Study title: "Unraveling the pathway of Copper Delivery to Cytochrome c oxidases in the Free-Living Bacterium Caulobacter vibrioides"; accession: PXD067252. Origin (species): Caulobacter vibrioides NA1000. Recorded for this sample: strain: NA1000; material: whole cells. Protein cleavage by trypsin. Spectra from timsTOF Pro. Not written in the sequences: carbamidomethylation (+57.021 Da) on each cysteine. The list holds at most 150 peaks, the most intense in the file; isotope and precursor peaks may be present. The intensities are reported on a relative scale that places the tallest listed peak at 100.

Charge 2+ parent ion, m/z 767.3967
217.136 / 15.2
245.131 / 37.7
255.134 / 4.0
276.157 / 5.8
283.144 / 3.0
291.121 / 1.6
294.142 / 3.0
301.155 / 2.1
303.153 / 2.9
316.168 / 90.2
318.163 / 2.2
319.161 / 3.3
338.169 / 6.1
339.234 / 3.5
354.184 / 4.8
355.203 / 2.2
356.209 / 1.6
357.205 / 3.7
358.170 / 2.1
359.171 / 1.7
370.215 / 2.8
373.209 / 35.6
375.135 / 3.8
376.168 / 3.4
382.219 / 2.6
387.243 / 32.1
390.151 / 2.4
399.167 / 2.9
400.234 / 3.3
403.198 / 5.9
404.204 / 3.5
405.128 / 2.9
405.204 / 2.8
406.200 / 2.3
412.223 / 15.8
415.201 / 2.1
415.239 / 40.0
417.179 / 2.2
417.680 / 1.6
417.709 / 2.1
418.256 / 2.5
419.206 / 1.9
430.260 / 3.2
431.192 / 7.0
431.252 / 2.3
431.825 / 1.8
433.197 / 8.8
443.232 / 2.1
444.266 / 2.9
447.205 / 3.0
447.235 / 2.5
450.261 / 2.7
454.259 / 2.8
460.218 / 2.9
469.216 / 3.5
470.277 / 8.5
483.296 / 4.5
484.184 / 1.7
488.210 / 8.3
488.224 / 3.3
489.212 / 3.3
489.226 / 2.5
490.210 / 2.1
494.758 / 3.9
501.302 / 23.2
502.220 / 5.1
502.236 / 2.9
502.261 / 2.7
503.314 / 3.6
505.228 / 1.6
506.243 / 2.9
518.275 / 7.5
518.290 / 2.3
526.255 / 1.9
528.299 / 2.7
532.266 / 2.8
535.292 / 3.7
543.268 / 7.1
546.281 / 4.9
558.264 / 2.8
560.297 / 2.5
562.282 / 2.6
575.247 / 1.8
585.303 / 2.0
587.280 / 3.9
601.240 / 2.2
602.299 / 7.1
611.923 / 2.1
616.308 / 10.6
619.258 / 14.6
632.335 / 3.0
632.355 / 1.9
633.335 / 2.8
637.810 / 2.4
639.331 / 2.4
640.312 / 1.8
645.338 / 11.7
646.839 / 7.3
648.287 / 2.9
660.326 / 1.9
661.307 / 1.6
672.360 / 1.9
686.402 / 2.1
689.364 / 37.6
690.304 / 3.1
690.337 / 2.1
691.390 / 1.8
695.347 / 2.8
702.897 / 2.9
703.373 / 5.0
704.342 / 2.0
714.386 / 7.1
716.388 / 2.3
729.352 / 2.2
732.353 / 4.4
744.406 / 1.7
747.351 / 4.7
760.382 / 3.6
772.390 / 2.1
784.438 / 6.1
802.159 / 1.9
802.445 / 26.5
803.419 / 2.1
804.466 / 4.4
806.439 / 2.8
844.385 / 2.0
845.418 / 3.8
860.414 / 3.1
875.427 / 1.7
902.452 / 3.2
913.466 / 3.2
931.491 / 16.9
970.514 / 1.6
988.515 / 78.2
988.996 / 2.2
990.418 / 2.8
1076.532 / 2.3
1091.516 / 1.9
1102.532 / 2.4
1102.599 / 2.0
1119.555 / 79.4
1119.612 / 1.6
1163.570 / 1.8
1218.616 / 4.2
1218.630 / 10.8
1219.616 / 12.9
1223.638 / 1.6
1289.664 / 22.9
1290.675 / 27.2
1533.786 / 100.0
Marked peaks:
276.157  y(2) +EK
373.209  y(3) +P
501.302  y(4) +K
632.335  y(5) +M
689.364  y(6) +G
802.445  y(7) +L
931.491  y(8) +E
988.515  y(9) +G
494.758  y(9)²⁺
1119.555  y(10) +M
1218.616  y(11) +V
1289.664  y(12) +A
645.338  y(12)²⁺
245.131  b(2) +ML
316.168  b(3) +A
415.239  b(4) +V
546.281  b(5) +M
732.353  b(7) +GE
845.418  b(8) +L
902.452  b(9) +G
355.203  y(3)-H2O
483.296  y(4)-H2O
784.438  y(7)-H2O
913.466  y(8)-H2O
970.514  y(9)-H2O
1102.532  y(10)-NH3
217.136  a(2)
387.243  a(4)
704.342  a(7)
1533.786  precursor
417.179  int. VMGE
1290.675  y(12) isotope
Match: MLAVMGELGMKPEK (confidence 0.99)
Precursor mass error: +1.5 ppm
Source protein: Glutamine synthetase (glnA, A0A0H3C9D7)
Neutral mass: 1532.779 Da